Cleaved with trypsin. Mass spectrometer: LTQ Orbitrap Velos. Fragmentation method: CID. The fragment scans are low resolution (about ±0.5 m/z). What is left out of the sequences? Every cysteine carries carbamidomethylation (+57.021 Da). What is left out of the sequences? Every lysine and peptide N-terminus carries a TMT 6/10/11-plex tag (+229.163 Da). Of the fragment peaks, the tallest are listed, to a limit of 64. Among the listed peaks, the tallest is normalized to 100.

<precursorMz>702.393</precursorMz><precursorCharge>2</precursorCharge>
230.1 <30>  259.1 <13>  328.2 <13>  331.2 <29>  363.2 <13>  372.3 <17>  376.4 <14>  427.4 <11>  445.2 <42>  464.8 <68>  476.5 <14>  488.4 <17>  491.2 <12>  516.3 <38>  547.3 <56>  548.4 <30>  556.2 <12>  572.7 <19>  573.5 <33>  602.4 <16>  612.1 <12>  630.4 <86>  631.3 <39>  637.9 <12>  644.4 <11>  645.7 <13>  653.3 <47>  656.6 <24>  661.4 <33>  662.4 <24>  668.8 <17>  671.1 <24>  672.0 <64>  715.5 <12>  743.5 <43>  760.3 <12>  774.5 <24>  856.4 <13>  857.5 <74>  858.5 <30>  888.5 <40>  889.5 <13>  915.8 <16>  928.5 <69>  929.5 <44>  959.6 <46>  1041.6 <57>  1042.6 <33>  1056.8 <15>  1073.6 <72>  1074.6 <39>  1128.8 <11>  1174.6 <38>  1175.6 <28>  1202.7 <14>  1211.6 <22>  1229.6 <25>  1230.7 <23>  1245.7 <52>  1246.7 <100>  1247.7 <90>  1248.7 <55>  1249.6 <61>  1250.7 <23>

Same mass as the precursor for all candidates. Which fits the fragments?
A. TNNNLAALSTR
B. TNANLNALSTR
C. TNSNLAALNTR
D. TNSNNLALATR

B, peptide TNANLNALSTR.

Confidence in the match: 99%
Peak labels: y3 +STR (363.2), y5 +AL (547.3), y6 +N (661.4), y7 +L (774.5), y8 +N (888.5), y9 +A (959.6), y10 +N (1073.6), b1 +T (331.2), b2 +N (445.2), b3 +A (516.3), b4 +N (630.4), b5 +L (743.5), b6 +N (857.5), b7 +A (928.5), b8 +L (1041.6), b9 +S (1128.8), b10 +T (1229.6), y2-NH3 (259.1), b2-H2O (427.4), b10-H2O (1211.6), a3 (488.4), a4 (602.4), a5 (715.5), b4 isotope (631.3), b6 isotope (858.5), y8 isotope (889.5), b7 isotope (929.5), b8 isotope (1042.6), y10 isotope (1074.6), b10 isotope (1230.7)